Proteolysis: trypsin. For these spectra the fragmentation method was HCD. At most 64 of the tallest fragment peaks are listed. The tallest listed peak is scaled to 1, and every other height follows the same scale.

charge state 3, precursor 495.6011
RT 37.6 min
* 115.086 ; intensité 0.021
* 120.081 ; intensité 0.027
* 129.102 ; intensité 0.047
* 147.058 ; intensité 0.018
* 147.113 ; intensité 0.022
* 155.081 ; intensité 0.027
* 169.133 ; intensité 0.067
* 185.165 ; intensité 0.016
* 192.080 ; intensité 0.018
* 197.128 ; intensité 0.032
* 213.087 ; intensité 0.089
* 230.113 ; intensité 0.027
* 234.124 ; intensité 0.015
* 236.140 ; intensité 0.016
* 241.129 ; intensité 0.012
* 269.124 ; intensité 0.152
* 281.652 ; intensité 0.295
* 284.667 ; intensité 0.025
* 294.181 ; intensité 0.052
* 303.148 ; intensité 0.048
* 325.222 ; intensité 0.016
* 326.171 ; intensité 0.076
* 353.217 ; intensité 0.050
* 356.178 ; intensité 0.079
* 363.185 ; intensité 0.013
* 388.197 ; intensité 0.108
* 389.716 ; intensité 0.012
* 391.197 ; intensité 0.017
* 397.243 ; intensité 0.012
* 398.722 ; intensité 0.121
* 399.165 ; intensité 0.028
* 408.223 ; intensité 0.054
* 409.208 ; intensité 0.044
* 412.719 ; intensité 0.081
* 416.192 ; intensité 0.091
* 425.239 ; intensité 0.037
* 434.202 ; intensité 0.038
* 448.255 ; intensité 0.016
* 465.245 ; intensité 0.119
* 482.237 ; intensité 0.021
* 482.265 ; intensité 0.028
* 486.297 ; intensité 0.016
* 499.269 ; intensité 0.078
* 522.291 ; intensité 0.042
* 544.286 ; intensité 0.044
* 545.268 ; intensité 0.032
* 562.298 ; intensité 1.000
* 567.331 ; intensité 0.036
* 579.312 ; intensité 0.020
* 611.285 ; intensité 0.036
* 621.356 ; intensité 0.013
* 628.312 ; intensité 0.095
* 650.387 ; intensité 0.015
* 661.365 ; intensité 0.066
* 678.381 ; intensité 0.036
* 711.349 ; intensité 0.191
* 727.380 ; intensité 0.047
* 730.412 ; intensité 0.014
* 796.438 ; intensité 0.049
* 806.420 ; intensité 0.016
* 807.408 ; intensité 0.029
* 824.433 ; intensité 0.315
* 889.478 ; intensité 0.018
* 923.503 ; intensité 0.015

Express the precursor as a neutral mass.
By the relation M = (m/z − 1.00728) × 3, M is 1483.781 Da.

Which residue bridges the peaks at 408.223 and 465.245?
Gap 57.022: glycine (G), residue mass 57.021.

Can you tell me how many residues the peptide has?
Peptide length = 13 residues.

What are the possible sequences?
* [Carbamyl]-MKPVPDLVPGNFK	very strong

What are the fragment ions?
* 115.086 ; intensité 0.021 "unassigned"
* 120.081 ; intensité 0.027 "immonium F"
* 129.102 ; intensité 0.047 "y1-H2O"
* 147.058 ; intensité 0.018 "a1"
* 147.113 ; intensité 0.022 "y1"
* 155.081 ; intensité 0.027 "internal PG"
* 169.133 ; intensité 0.067 "internal PV-CO"
* 185.165 ; intensité 0.016 "unassigned"
* 192.080 ; intensité 0.018 "unassigned"
* 197.128 ; intensité 0.032 "internal PV"
* 213.087 ; intensité 0.089 "internal PD"
* 230.113 ; intensité 0.027 "unassigned"
* 234.124 ; intensité 0.015 "unassigned"
* 236.140 ; intensité 0.016 "unassigned"
* 241.129 ; intensité 0.012 "unassigned"
* 269.124 ; intensité 0.152 "internal PGN"
* 281.652 ; intensité 0.295 "y5(2+)"
* 284.667 ; intensité 0.025 "unassigned"
* 294.181 ; intensité 0.052 "y2"
* 303.148 ; intensité 0.048 "b2"
* 325.222 ; intensité 0.016 "internal KPV"
* 326.171 ; intensité 0.076 "internal PDL"
* 353.217 ; intensité 0.050 "unassigned"
* 356.178 ; intensité 0.079 "b6(2+)"
* 363.185 ; intensité 0.013 "unassigned"
* 388.197 ; intensité 0.108 "unassigned"
* 389.716 ; intensité 0.012 "unassigned"
* 391.197 ; intensité 0.017 "y3-NH3"
* 397.243 ; intensité 0.012 "unassigned"
* 398.722 ; intensité 0.121 "unassigned"
* 399.165 ; intensité 0.028 "unassigned"
* 408.223 ; intensité 0.054 "y3"
* 409.208 ; intensité 0.044 "internal PVPD"
* 412.719 ; intensité 0.081 "b7(2+)"
* 416.192 ; intensité 0.091 "internal PGNF"
* 425.239 ; intensité 0.037 "internal VPDL"
* 434.202 ; intensité 0.038 "unassigned"
* 448.255 ; intensité 0.016 "unassigned"
* 465.245 ; intensité 0.119 "y4"
* 482.237 ; intensité 0.021 "unassigned"
* 482.265 ; intensité 0.028 "unassigned"
* 486.297 ; intensité 0.016 "unassigned"
* 499.269 ; intensité 0.078 "b4"
* 522.291 ; intensité 0.042 "internal PVPDL"
* 544.286 ; intensité 0.044 "unassigned"
* 545.268 ; intensité 0.032 "y5-NH3"
* 562.298 ; intensité 1.000 "y5"
* 567.331 ; intensité 0.036 "unassigned"
* 579.312 ; intensité 0.020 "internal PDLVPG"
* 611.285 ; intensité 0.036 "unassigned"
* 621.356 ; intensité 0.013 "internal PVPDLV"
* 628.312 ; intensité 0.095 "unassigned"
* 650.387 ; intensité 0.015 "unassigned"
* 661.365 ; intensité 0.066 "y6"
* 678.381 ; intensité 0.036 "unassigned"
* 711.349 ; intensité 0.191 "b6"
* 727.380 ; intensité 0.047 "unassigned"
* 730.412 ; intensité 0.014 "unassigned"
* 796.438 ; intensité 0.049 "a7"
* 806.420 ; intensité 0.016 "b7-H2O"
* 807.408 ; intensité 0.029 "b7-NH3"
* 824.433 ; intensité 0.315 "b7"
* 889.478 ; intensité 0.018 "y8"
* 923.503 ; intensité 0.015 "b8"

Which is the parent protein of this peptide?
Fibrinogen alpha chain (FGA, P02671), residues 226 to 238.

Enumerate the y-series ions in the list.
y1, y2, y3, y4, y5, y6 and y8.

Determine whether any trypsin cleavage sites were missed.
None present.

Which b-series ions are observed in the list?
b2, b4, b6, b7 and b8.